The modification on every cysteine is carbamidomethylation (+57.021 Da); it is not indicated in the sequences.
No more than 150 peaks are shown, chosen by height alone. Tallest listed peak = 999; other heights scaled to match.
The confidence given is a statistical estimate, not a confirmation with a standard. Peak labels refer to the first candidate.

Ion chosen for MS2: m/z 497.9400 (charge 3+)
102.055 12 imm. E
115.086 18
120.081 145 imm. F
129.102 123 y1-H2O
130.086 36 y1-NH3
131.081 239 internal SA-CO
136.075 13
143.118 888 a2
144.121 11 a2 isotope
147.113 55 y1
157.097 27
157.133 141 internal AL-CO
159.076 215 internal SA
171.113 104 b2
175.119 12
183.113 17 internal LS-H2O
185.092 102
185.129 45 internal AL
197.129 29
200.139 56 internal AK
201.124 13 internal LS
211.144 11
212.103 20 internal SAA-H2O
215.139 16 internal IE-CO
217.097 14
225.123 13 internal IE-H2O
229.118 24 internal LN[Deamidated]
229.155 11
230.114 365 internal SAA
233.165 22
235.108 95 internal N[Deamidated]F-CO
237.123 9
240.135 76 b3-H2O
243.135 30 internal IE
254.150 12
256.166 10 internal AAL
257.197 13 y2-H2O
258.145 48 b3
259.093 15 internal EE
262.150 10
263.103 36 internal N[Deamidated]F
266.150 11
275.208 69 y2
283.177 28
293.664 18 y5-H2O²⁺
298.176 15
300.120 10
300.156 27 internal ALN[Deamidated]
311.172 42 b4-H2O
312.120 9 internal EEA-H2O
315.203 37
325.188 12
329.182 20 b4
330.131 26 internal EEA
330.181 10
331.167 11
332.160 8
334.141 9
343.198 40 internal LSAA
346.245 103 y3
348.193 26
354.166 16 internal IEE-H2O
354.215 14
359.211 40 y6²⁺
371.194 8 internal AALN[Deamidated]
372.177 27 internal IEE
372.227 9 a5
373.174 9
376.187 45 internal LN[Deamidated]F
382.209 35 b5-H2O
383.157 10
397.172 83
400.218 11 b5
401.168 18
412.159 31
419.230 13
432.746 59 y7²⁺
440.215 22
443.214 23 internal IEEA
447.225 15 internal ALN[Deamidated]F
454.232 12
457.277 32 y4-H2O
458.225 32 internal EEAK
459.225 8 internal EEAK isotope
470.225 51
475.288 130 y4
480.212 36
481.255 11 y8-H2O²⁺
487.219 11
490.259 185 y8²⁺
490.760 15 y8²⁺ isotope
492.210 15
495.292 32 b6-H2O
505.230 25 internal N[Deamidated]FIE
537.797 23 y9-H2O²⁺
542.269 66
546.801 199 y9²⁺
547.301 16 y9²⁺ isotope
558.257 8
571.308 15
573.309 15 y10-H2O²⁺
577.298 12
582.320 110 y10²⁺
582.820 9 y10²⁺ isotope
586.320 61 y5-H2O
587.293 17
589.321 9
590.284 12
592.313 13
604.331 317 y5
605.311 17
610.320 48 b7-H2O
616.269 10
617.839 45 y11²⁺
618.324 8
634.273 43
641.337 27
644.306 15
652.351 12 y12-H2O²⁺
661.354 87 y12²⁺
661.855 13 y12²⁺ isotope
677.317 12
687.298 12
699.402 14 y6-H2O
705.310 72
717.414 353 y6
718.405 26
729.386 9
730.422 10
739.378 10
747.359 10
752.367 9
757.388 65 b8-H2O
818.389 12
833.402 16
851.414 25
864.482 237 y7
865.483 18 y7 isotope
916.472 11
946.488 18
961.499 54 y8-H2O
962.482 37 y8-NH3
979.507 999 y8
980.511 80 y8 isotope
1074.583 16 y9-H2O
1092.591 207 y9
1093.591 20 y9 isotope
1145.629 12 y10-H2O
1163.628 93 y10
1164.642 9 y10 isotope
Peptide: GLSAALN[Deamidated]FIEEAKK
Assignment confidence: almost certain, 99%
Modifications: deamidation on N7
Matched intensity: 84%
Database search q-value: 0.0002
Protein match: Thylakoid lumenal 29 kDa protein (KIW84_022219, A0A9D4YA34)
Location: 157-170
Species: Pisum sativum
Residues the ladder does not order: G1-L2

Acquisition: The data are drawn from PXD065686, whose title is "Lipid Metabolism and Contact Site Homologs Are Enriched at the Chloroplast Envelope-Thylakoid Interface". Taxonomy: Lathyrus oleraceus. Sample conditions: material: chloroplast membrane fraction; extract: sucrose gradient membrane fraction, in-gel tryptic digest. enzyme=trypsin. The mass spectrometer used for acquisition was Orbitrap Eclipse.